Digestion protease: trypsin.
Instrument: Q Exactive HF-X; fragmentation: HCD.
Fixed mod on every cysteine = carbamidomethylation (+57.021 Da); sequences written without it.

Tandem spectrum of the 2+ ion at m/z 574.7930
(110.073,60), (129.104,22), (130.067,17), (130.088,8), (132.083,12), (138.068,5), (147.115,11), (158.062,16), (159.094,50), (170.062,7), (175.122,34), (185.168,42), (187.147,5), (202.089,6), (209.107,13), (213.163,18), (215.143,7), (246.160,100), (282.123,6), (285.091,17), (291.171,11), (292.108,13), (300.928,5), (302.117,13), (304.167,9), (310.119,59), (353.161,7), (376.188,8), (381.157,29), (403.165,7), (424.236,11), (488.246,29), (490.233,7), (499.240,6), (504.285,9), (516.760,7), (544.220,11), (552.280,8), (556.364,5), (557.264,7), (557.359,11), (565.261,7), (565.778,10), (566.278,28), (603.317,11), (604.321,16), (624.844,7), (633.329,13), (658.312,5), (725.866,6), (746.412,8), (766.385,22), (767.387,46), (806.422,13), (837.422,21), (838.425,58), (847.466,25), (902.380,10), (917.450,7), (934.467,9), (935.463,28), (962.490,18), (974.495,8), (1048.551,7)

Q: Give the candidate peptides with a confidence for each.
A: WDTLEKNDK
Confidence: confident

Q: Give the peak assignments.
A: 147.115 y1; 376.188 y3; 504.285 y4; 633.329 y5; 746.412 y6; 847.466 y7; 424.236 y7++; 962.490 y8; 302.117 b2; 403.165 b3; 129.104 y1-H2O; 130.088 y1-NH3; 565.778 p-H2O++; 566.278 p-NH3++; 159.094 immonium W